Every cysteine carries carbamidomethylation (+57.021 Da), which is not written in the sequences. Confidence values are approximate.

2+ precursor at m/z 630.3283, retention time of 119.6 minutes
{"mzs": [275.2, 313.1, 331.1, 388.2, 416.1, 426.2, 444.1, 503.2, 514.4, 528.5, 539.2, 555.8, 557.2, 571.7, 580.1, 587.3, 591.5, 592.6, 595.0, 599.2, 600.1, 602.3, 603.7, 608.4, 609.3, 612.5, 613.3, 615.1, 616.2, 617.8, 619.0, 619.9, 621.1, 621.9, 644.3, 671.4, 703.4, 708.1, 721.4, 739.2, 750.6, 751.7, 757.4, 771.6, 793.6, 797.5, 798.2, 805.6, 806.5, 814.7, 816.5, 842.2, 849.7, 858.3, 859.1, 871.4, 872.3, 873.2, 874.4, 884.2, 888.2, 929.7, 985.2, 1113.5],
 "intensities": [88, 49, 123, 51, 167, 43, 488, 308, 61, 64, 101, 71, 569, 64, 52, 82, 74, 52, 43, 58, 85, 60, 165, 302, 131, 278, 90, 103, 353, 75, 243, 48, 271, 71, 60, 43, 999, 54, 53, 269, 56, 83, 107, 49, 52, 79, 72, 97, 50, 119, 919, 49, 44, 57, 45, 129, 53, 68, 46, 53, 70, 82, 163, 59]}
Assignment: [Carbamyl]-DGDIISIDIGAK (moderate)
Precursor neutral mass: 1258.642 Da
Peak identities: 275.2 y3+; 388.2 y4+; 503.2 y5+; 616.2 y6+; 703.4 y7+; 816.5 y8+; 929.7 y9+; 331.1 b3+; 444.1 b4+; 557.2 b5+; 644.3 b6+; 757.4 b7+; 985.2 b9+; 1113.5 b11+; 599.2 y6-NH3+; 313.1 b3-H2O+; 426.2 b4-H2O+; 539.2 b5-H2O+; 739.2 b7-H2O+; 416.1 a4+; 621.1 parent-H2O++

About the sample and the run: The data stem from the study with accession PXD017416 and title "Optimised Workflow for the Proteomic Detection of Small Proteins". Origin (species): Bacillus subtilis subsp. subtilis str. 168. Sample conditions: strain: 168 trp+; material: cells; extract: Lys-C digest; method: LTQ Orbitrap Elite, CID. Fragmentation = CID. Fragment m/z values are accurate only to about 0.5.